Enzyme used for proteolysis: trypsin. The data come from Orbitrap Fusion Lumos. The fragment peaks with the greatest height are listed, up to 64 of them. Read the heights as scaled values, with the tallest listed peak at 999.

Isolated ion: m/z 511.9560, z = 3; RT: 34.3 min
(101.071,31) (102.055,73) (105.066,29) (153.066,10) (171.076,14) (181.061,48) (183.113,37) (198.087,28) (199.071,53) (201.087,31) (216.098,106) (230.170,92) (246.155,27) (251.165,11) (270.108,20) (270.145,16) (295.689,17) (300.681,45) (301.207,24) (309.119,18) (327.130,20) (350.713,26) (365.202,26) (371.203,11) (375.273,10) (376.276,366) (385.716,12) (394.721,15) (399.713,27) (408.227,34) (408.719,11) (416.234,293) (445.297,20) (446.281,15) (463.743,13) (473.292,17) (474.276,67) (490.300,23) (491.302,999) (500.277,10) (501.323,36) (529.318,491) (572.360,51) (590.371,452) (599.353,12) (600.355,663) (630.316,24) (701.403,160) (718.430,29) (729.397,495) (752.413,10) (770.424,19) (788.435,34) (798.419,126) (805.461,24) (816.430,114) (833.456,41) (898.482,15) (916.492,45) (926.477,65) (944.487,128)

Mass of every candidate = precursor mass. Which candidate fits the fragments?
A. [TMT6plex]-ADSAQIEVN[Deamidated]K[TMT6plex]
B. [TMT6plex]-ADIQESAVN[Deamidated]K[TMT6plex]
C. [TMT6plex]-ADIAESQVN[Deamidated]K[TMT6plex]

C fits best. Tally of matched b and y ions: 8 for A, 9 for B and 14 for C.

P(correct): 99%
Fragment assignments:
376.276: y1
491.302: y2
246.155: y2^2+
590.371: y3
295.689: y3^2+
718.430: y4
805.461: y5
301.207: b1
416.234: b2
529.318: b3
600.355: b4
729.397: b5
816.430: b6
944.487: b7
473.292: y2-H2O
474.276: y2-NH3
572.360: y3-H2O
701.403: y4-NH3
788.435: y5-NH3
394.721: y5-NH3^2+
916.492: y6-H2O
798.419: b6-H2O
926.477: b7-H2O
501.323: a3
198.087: SQ-H2O internal
201.087: AE internal
216.098: SQ internal
101.071: immonium Q
102.055: immonium E
230.170: cleaved tag